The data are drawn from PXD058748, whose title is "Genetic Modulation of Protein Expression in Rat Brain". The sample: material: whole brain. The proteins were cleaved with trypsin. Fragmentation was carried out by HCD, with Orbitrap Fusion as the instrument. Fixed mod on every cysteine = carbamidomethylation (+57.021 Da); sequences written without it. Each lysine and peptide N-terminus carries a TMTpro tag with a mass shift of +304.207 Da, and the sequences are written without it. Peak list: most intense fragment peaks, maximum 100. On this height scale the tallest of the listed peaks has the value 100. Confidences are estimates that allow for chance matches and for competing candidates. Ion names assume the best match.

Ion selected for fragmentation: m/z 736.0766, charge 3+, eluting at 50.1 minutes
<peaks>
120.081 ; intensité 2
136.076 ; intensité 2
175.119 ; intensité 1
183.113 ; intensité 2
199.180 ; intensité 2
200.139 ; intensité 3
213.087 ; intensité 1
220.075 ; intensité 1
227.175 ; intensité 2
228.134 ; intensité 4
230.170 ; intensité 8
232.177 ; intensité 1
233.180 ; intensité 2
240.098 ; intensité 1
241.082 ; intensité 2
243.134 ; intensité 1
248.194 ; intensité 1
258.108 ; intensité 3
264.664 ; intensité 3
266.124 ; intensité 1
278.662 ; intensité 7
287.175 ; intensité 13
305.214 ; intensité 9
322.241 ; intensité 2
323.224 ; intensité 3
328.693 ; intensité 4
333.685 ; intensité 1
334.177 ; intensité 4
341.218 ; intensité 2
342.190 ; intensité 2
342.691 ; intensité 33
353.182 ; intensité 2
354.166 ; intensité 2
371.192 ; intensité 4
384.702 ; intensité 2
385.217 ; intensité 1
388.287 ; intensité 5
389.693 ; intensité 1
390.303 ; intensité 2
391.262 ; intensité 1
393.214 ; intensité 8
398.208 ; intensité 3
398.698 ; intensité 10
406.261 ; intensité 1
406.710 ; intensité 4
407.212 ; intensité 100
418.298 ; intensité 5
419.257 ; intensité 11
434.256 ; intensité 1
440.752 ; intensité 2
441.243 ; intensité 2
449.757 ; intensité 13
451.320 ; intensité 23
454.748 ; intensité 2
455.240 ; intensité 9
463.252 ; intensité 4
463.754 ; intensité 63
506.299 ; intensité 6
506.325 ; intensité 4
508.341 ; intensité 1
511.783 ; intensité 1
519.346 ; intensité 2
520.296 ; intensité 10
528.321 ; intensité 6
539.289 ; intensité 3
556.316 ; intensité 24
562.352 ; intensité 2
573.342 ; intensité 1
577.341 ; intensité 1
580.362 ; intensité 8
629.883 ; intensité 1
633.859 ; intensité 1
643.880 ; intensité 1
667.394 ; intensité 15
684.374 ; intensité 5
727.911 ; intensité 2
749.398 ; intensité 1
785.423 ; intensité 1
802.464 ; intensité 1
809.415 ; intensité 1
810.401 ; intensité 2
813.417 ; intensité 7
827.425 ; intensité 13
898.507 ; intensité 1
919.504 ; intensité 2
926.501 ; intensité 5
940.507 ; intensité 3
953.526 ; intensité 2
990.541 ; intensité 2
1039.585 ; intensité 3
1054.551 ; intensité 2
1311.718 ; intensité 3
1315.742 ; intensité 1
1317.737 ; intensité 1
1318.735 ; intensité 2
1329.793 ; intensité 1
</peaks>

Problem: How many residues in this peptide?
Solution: The peptide is 13 residues long.

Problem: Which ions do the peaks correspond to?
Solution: {"451.320": "y1", "580.362": "y2", "667.394": "y3", "827.425": "y4", "940.507": "y5", "1054.551": "y6", "419.257": "b1", "556.316": "b2", "278.662": "b2 2+", "684.374": "b3", "342.691": "b3 2+", "813.417": "b4", "407.212": "b4 2+", "926.501": "b5", "463.754": "b5 2+", "1039.585": "b6", "520.296": "b6 2+", "633.859": "b8 2+", "562.352": "y2-H2O", "809.415": "y4-H2O", "810.401": "y4-NH3", "539.289": "b2-NH3", "333.685": "b3-H2O 2+", "334.177": "b3-NH3 2+", "398.208": "b4-H2O 2+", "398.698": "b4-NH3 2+", "454.748": "b5-H2O 2+", "455.240": "b5-NH3 2+", "511.783": "b6-NH3 2+", "391.262": "a1", "528.321": "a2", "785.423": "a4", "898.507": "a5", "199.180": "int. LI-CO", "200.139": "int. LN-CO", "227.175": "int. LI", "228.134": "int. LN", "240.098": "int. QE-H2O", "243.134": "int. EL", "258.108": "int. QE", "266.124": "int. HQ", "341.218": "int. ILN", "353.182": "int. QEL-H2O", "371.192": "int. QEL", "305.214": "cleaved tag"}

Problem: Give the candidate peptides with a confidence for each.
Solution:
1. NHQELILNICSEK, 0.99

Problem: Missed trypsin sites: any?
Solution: There are none.

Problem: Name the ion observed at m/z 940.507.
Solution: m/z 940.507 corresponds to y5, i.e. the last 5 residues (ICSEK), charge 1+.

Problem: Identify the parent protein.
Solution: Ccdc186 (Ccdc186, A0ABZ3NNW6), residues 242 to 254; the same sequence is also encoded elsewhere (other genes: 1).